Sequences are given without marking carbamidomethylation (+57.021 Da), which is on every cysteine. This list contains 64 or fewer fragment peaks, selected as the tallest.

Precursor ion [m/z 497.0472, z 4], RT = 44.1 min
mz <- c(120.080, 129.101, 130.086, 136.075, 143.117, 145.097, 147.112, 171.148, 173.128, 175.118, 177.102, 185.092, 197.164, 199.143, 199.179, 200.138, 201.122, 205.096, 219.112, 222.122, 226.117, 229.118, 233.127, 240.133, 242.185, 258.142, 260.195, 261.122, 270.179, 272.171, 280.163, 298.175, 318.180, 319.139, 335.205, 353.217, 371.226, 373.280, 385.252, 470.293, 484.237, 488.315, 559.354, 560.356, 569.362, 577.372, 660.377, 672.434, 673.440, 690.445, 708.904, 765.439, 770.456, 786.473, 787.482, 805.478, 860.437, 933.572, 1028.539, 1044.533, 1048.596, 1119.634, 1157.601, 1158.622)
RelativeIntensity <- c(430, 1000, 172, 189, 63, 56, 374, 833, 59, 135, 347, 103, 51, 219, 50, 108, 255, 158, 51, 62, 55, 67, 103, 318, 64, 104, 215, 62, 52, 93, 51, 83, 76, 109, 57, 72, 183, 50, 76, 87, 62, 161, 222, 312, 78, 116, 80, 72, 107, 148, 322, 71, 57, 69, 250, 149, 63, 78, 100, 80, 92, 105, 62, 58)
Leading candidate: VVEKLPSIADKDIGFILK
Chance of being right: 99%
Calculated monoisotopic mass: 1984.1609 Da
Precursor mass error: -0.6 ppm
Intensity explained: 64%
Bond coverage: 13 of 17
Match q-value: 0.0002
Neutral mass: 1984.160 Da
Residues the ladder does not order: E3-K4, S7-I8, G14-F15
Peak annotations:
120.080  Imm-F
129.101  y1-H2O
130.086  y1-NH3
147.112  y1
171.148  a2
173.128  internal-SI-CO
185.092  internal-PS
199.143  b2
201.122  internal-SI
229.118  internal-VE
240.133  internal-EK-H2O
242.185  y2-H2O
258.142  internal-EK
260.195  y2
280.163  internal-LPS-H2O
298.175  internal-LPS
318.180  internal-IGF
353.217  internal-EKL-H2O
371.226  internal-EKL
373.280  y3
470.293  internal-VEKL
484.237  internal-PSIAD
569.362  b5
577.372  y5
660.377  y12^2+
690.445  y6
708.904  y13^2+
765.439  y14^2+
805.478  y7
933.572  y8
1048.596  y9
1119.634  y10
Probable second peptide in the scan: GFNLATVLR [z=2] - y1 175.118, b2 205.096, b3 319.139, y4 488.315, y5 559.354, y6 672.434, y7 786.473

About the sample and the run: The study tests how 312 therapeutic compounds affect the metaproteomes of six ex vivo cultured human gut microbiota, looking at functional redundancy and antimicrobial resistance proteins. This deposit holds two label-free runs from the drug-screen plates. Sample conditions: organism: human gut metagenome; material: feces (ex vivo cultured gut microbiota). The sample was digested using trypsin. Spectra from Orbitrap Exploris 480, fragmentation method HCD.